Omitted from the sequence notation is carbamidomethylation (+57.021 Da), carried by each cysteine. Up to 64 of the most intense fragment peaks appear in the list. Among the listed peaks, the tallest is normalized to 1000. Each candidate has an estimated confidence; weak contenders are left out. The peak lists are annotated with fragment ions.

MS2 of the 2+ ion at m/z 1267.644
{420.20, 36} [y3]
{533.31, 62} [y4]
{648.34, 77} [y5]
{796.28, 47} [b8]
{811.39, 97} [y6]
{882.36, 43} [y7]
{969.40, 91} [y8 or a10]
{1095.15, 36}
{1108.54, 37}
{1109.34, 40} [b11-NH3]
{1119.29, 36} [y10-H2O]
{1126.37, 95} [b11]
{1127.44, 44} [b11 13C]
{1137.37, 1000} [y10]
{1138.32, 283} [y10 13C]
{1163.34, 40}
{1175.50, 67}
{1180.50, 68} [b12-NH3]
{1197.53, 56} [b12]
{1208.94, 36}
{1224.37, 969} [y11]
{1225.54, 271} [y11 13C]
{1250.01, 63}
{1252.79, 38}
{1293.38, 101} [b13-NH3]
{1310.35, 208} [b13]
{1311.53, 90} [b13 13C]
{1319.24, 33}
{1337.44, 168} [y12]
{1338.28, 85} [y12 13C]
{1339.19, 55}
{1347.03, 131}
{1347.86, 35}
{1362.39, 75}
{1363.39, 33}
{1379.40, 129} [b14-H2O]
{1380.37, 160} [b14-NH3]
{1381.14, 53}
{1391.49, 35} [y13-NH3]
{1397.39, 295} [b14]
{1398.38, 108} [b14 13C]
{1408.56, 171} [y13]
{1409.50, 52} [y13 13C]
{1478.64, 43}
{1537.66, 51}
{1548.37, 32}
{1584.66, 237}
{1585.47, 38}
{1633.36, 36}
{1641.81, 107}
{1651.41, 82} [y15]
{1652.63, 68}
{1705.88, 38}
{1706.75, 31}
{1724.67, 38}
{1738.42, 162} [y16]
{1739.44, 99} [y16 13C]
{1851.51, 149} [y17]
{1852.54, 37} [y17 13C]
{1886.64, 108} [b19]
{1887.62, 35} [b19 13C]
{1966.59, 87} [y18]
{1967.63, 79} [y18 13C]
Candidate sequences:
1. GLLNAVDLSNEALSPASAYDICIK (confidence 99%)
Theoretical neutral mass: 2533.2734 Da; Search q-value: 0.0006; Residues whose order the peaks leave open: G1-V6, N10-E11, P15-S17, C22-K24

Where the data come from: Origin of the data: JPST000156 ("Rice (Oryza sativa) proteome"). The specimen is from Oryza sativa. Digestion: trypsin. Acquisition was done on LTQ Orbitrap. Expect fragment mass errors of up to 0.5 m/z.